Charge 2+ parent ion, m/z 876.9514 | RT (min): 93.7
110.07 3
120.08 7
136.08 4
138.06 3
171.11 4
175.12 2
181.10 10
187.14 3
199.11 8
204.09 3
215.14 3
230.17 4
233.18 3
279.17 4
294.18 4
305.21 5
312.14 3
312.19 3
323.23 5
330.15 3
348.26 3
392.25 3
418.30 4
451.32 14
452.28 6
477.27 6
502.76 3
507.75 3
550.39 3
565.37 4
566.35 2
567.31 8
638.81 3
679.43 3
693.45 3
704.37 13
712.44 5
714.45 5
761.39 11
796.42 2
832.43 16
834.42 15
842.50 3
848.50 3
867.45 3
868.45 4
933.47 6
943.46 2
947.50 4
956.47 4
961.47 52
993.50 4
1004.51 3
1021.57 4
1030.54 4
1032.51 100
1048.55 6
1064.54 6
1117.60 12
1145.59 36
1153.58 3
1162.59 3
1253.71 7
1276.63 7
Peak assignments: y2 +IF (279.17), y4 +PT (477.27), b1 +(tmtpro)-F (452.28), b2 +D (567.31), b3 +H (704.37), b4 +G (761.39), b5 +A (832.43), b6 +E (961.47), b7 +A (1032.51), b8 +I (1145.59), b9 +M (1276.63), b9 2+ (638.81), b6-H2O (943.46), b7-H2O 2+ (507.75), a6 (933.47), a7 (1004.51), a8 (1117.60), PT-CO internal (171.11), PT-H2O internal (181.10), TI-CO internal (187.14), PT internal (199.11), TI internal (215.14), PTI-H2O internal (294.18), MPT-H2O internal (312.14), PTI internal (312.19), MPT internal (330.15), immonium H (110.07), immonium F (120.08), whole tag (305.21)
Ranking: {"(tmtpro)-FDHGAEAIMPTIF": "firm, 99%"}
Calculated monoisotopic mass: 1751.8877 Da; Protein's organism: Rattus norvegicus; Observed mass: 1751.888 Da; Stretches of unproven order: P10-T11, I12-F13

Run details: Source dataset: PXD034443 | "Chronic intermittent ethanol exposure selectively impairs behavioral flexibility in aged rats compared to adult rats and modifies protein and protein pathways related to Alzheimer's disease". The sample was taken from Rattus norvegicus. Sample conditions: material: hippocampus; time: aged (70 weeks old at start); tmt mix: ethanol gavage and water gavage rats; fraction: 3. Digestion protease: trypsin. MS used: Q Exactive HF.